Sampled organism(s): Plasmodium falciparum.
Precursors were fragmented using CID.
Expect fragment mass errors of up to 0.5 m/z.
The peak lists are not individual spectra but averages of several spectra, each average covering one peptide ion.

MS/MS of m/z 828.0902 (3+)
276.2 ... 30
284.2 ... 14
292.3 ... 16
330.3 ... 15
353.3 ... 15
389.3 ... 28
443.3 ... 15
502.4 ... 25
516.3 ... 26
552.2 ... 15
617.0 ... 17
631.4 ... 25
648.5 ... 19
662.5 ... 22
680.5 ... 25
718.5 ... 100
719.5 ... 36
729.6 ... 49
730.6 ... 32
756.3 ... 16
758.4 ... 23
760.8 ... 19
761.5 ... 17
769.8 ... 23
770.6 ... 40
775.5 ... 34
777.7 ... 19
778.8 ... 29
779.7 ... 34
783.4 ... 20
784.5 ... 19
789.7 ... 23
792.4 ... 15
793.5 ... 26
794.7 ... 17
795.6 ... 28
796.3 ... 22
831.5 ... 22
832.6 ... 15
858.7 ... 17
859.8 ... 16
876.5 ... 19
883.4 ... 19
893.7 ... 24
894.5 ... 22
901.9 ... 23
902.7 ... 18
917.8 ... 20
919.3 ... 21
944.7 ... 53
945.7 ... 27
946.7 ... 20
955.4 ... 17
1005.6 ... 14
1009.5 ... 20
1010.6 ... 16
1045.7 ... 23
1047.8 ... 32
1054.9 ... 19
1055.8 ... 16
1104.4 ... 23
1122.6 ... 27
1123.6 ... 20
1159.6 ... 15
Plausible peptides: {"ETASYQLTDISNNTLISEIIEK": "99%"}
Modified residues: none
Formula: C107H176N26O41
Calculated monoisotopic mass: 2481.2486 Da
Intensity explained: 37%
Cleavages seen: 11 of 21
Stretches of unproven order: E1-L7, T8-D9, S11-N12, E21-K22
Matched peaks:
276.2 ... 30 <y2+>
284.2 ... 14 <b3-H2O+>
292.3 ... 16 <?>
330.3 ... 15 <?>
353.3 ... 15 <?>
389.3 ... 28 <b4+ or y3+>
443.3 ... 15 <?>
502.4 ... 25 <y4+>
516.3 ... 26 <?>
552.2 ... 15 <?>
617.0 ... 17 <?>
631.4 ... 25 <y5+>
648.5 ... 19 <?>
662.5 ... 22 <b12++>
680.5 ... 25 <?>
718.5 ... 100 <y6+>
719.5 ... 36 <?>
729.6 ... 49 <?>
730.6 ... 32 <?>
756.3 ... 16 <?>
758.4 ... 23 <?>
760.8 ... 19 <?>
761.5 ... 17 <?>
769.8 ... 23 <?>
770.6 ... 40 <?>
775.5 ... 34 <?>
777.7 ... 19 <?>
778.8 ... 29 <?>
779.7 ... 34 <?>
783.4 ... 20 <?>
784.5 ... 19 <?>
789.7 ... 23 <?>
792.4 ... 15 <?>
793.5 ... 26 <b7+>
794.7 ... 17 <b7+ isotope>
795.6 ... 28 <?>
796.3 ... 22 <?>
831.5 ... 22 <y7+>
832.6 ... 15 <?>
858.7 ... 17 <?>
859.8 ... 16 <?>
876.5 ... 19 <b8-H2O+>
883.4 ... 19 <?>
893.7 ... 24 <?>
894.5 ... 22 <?>
901.9 ... 23 <?>
902.7 ... 18 <?>
917.8 ... 20 <?>
919.3 ... 21 <?>
944.7 ... 53 <y8+>
945.7 ... 27 <y8+ isotope>
946.7 ... 20 <?>
955.4 ... 17 <?>
1005.6 ... 14 <?>
1009.5 ... 20 <b9+>
1010.6 ... 16 <b9+ isotope>
1045.7 ... 23 <y9+>
1047.8 ... 32 <y18++ or b19++>
1054.9 ... 19 <?>
1055.8 ... 16 <?>
1104.4 ... 23 <?>
1122.6 ... 27 <b10+>
1123.6 ... 20 <b10+ isotope>
1159.6 ... 15 <y10+ or b21-H2O++>